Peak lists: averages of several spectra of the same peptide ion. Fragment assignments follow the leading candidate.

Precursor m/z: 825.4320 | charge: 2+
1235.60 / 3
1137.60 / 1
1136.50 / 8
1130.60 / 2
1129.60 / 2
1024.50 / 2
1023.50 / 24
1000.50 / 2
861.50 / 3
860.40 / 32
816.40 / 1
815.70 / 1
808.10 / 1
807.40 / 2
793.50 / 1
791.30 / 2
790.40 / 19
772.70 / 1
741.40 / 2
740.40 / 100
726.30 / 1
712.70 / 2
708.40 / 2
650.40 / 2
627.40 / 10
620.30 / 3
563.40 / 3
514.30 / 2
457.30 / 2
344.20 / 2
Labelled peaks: 563.40 y5; 650.40 y6; 860.40 y8; 1023.50 y9; 1136.50 y10; 1235.60 y11; 740.40 y13^2; 514.30 b5; 627.40 b6; 790.40 b7; 1000.50 b9; 791.30 b7 M+1; 861.50 y8 M+1; 1024.50 y9 M+1; 1137.60 y10 M+1
Assignment: VAPM(ox)VLYPISSTEAR (confident)
Calculated monoisotopic mass: 1648.8494 Da | Intensity explained: 89% | Protein match: Squalene epoxidase erg1 (erg1, Q9C1W3) | Protein positions: 211-225 | Organism: Schizosaccharomyces pombe | Order not shown by the fragments: V1-A2, P3-M4, P8-I9, S11-R15

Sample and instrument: This one is from Schizosaccharomyces pombe. The peptide ions were fragmented by CID. Low-resolution MS/MS; allow 0.5 m/z on fragment masses.